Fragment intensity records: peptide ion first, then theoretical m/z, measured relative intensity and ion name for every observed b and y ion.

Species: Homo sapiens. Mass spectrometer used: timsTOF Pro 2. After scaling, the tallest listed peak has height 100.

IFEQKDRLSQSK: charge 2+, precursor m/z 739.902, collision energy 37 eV
449.235|83 y4
562.320|58 y5
646.356|64 b5
718.421|70 y6
761.383|71 b6
833.448|48 y7
917.484|45 b7
961.543|71 y8
1030.568|54 b8
1089.601|22 y9
1117.600|69 b9
1218.644|100 y10
1245.659|37 b10

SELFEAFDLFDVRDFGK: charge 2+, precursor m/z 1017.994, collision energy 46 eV
606.277|52 b5
622.331|55 y5
677.314|100 b6
721.399|47 y6
983.495|72 y8
1096.579|48 y9
1314.589|65 b11
1358.674|10 y11

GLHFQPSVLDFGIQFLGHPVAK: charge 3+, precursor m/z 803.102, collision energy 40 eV
304.679|46 y6^2+
308.172|35 b3
414.271|45 y4
434.756|59 y8^2+
455.240|58 b4
490.272|39 b9^2+
547.785|49 b10^2+
551.330|4 y5
555.327|37 y10^2+
583.299|38 b5
583.838|46 y11^2+
608.352|33 y6
621.319|46 b11^2+
649.830|60 b12^2+
657.372|38 y12^2+
706.372|100 b13^2+
714.885|44 y13^2+
721.436|22 y7
767.383|35 b7
770.401|4 b14^2+
820.962|41 y15^2+
866.452|42 b8
868.504|24 y8
900.478|59 b16^2+
913.004|48 y17^2+
977.033|38 y18^2+
979.536|35 b9
996.562|27 y9
997.518|19 b18^2+
1050.568|40 y19^2+
1094.563|25 b10
1095.578|76 b20^2+
1109.647|39 y10
1119.097|35 y20^2+
1131.097|55 b21^2+
1166.668|47 y11
1241.631|34 b11
1298.653|28 b12
1411.737|26 b13
1428.763|20 y13

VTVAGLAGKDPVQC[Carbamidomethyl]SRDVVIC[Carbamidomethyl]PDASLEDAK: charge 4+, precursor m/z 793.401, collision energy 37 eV
218.150|25 y2
300.192|45 b3
371.229|27 b4
399.248|19 b9^2+
428.250|22 b5
456.761|43 b10^2+
462.219|43 y4
473.230|89 y9^2+
505.287|39 b11^2+
541.334|27 b6
553.245|34 y10^2+
575.304|29 y5
609.787|29 y11^2+
612.372|37 b7
662.336|14 y6
669.393|27 b8
708.856|24 y13^2+
733.373|38 y7
742.382|21 b15^2+
848.400|57 y8
877.946|18 b17^2+
887.936|28 y16^2+
912.515|13 b10
927.481|41 b18^2+
945.452|100 y9
967.951|46 y17^2+
977.015|65 b19^2+
1031.980|6 y18^2+
1033.557|21 b20^2+
1081.514|23 y19^2+
1105.483|32 y10
1108.636|15 b12
1113.572|42 b21^2+
1130.041|21 y20^2+
1187.554|48 y21^2+
1218.567|26 y11
1219.612|24 b23^2+
1236.695|20 b13
1255.130|25 b24^2+
1280.113|25 y23^2+
1315.631|18 y24^2+
1317.635|20 y12
1400.684|19 y26^2+

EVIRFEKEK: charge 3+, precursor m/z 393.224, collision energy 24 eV
404.250|26 y3
418.735|48 y6^2+
451.758|38 b7^2+
475.277|100 y7^2+
516.280|44 b8^2+
524.811|37 y8^2+
533.293|23 y4
645.372|35 b5
680.361|4 y5
836.462|26 y6
902.509|27 b7

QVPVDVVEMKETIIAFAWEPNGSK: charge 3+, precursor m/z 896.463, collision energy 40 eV
228.134|57 b2
405.209|43 y4
409.196|6 y7^2+
502.262|73 y5
539.282|49 b5
610.309|91 y11^2+
631.305|26 y6
638.351|48 b6
737.419|23 b7
791.431|40 b14^2+
817.384|100 y7
826.950|34 b15^2+
888.421|64 y8
975.985|49 y17^2+
997.502|64 b9
1035.489|14 y9
1106.526|41 y10
1125.597|71 b10
1142.090|59 b20^2+
1182.101|16 y21^2+
1219.611|48 y11
1227.622|38 b22^2+
1230.628|82 y22^2+
1355.688|8 b12
1562.785|19 y14